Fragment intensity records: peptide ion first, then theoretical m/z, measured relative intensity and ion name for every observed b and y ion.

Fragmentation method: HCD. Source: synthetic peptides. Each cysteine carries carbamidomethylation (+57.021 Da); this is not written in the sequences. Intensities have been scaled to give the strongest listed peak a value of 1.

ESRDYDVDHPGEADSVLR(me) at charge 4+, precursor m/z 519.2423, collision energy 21
151.613, 0.020 <y2^2>
189.135, 0.050 <y1>
201.147, 0.080 <y3^2>
244.663, 0.130 <y4^2>
302.177, 0.060 <y5^2>
302.219, 1.000 <y2>
383.654, 0.020 <b6^2>
401.287, 0.280 <y3>
467.529, 0.050 <b12^3>
479.254, 0.030 <y9^2>
488.319, 0.410 <y4>
529.550, 0.120 <b14^3>
558.561, 0.020 <b15^3>
559.231, 0.070 <b9^2>
603.346, 0.160 <y5>
605.297, 0.110 <y11^2>
654.831, 0.120 <y12^2>
700.789, 0.270 <b12^2>
712.344, 0.090 <y13^2>
736.308, 0.280 <b13^2>
766.300, 0.060 <b6>
793.821, 0.460 <b14^2>
837.337, 0.380 <b15^2>
886.872, 0.030 <b16^2>

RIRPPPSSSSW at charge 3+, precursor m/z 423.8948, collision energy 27
205.097, 0.300 <y1>
292.129, 0.080 <y2>
402.746, 0.020 <b7^2>
426.294, 0.020 <b3>
446.262, 0.090 <b8^2>
489.778, 0.350 <b9^2>
533.294, 1.000 <b10^2>

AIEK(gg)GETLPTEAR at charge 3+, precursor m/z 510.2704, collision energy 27
175.119, 0.020 <y1>
185.128, 0.080 <b2>
246.156, 0.050 <y2>
287.153, 0.410 <y5^2>
314.171, 0.010 <b3>
343.695, 0.010 <y6^2>
375.199, 0.030 <y3>
422.214, 0.010 <b7^2>
476.246, 0.110 <y4>
573.299, 1.000 <y5>
608.320, 0.020 <y10^2>
672.841, 0.030 <y11^2>
686.383, 0.030 <y6>
742.373, 0.020 <b6>
787.431, 0.030 <y7>
843.421, 0.160 <b7>
956.505, 0.060 <b8>
973.495, 0.030 <y9>

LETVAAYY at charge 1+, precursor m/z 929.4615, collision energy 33
182.081, 0.048 <y1>
243.134, 0.892 <b2>
344.182, 1.000 <b3>
345.145, 0.458 <y2>
416.182, 0.036 <y3>
443.250, 0.133 <b4>
487.219, 0.036 <y4>
514.287, 0.169 <b5>
585.324, 0.169 <b6>
586.287, 0.036 <y5>
748.388, 0.024 <b7>